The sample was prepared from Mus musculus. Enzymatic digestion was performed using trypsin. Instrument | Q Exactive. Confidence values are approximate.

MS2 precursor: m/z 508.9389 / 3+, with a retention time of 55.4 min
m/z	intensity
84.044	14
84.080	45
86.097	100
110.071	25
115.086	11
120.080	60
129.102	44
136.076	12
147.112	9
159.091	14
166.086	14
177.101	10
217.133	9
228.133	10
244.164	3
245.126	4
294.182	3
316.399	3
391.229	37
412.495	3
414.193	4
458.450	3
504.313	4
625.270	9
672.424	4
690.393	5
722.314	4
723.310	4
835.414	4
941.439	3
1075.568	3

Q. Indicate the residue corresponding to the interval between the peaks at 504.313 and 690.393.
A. The gap amounts to 186.080; the matching residue is tryptophan (W) at residue mass 186.079.

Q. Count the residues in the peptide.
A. 13 amino acid residues.

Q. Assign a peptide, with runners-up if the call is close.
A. GFAHPDPLWIPFK - confident

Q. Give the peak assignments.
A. 84.080 is imm(K-NH3) | 86.097 is imm(L/I) | 110.071 is imm(H) | 120.080 is imm(F) | 129.102 is y1-H2O | 147.112 is y1 | 159.091 is imm(W) | 177.101 is a2 | 217.133 is int PF-CO | 245.126 is int PF | 294.182 is y2 | 391.229 is y3 | 504.313 is y4 | 625.270 is b6 | 690.393 is y5 | 722.314 is b7 | 835.414 is b8

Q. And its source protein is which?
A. Condensin complex subunit 1 (Ncapd2, Q8K2Z4), residues 846 to 858.

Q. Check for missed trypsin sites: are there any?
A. No, none.

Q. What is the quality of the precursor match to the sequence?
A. Calculated m/z 508.9381 implies an error of +1.5 ppm.

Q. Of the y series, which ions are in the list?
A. y1, y2, y3, y4 and y5.